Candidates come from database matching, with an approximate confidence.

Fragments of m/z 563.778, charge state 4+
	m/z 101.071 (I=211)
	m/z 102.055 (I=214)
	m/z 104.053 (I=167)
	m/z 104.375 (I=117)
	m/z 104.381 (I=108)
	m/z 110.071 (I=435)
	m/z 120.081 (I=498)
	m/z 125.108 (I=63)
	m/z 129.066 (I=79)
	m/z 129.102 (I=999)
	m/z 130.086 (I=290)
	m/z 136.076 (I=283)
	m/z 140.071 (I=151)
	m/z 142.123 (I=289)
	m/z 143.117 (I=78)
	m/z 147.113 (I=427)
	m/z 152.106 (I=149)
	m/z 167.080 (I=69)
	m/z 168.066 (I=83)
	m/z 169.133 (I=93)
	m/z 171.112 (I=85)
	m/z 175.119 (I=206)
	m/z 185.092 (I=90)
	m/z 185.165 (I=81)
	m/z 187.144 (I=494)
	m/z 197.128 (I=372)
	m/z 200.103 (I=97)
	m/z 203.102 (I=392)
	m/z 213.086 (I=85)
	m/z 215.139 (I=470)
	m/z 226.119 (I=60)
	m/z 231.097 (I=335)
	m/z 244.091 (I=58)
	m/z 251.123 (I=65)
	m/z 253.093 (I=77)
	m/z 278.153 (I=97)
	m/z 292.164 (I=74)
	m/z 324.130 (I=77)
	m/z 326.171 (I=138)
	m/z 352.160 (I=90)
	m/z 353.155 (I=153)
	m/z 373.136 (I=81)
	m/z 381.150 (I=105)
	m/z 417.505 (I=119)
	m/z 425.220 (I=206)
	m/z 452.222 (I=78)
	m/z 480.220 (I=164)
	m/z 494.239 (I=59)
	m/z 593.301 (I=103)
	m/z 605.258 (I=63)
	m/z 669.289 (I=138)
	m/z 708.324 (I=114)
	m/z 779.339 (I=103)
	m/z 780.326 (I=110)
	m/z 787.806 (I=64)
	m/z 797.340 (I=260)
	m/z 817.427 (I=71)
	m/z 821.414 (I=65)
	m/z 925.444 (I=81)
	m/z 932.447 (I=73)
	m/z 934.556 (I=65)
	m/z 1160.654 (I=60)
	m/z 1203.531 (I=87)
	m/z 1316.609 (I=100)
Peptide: LTELGADHVIDYKQEDFMK
Match probability: 99%
Mods: none
Bonds covered: 9 of 18
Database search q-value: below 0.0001
Measured neutral mass: 2251.083 Da
Residues the ladder does not order: L1-T2, E3-V9, D11-Y12, E15-D16
Labelled peaks:
129.102,y1-H2O
120.081,Imm-F
187.144,a2
215.139,b2
110.071,Imm-H
147.113,y1
203.102,internal-TE-CO
197.128,b2-H2O
231.097,internal-TE
130.086,y1-NH3
136.076,Imm-Y
797.340,y6
102.055,Imm-E
101.071,Imm-Q
425.220,y3
104.053,Imm-M
326.171,b3-H2O
669.289,y5
780.326,y6-NH3
381.150,internal-GADH
779.339,y6-H2O
1316.609,y10
278.153,y2
352.160,internal-DHV
1203.531,y9
213.086,internal-TE-H2O
171.112,internal-LG
925.444,y7
373.136,internal-QED
129.066,internal-GA
143.117,internal-LG-CO
324.130,internal-ADH
253.093,internal-DH
292.164,internal-YK
244.091,internal-GAD

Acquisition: In terms of species, the sample is from Bordetella bronchiseptica. The sample: material: cells; medium: Stainer-Scholte medium. The sample was digested using trypsin. Instrument used: Q Exactive.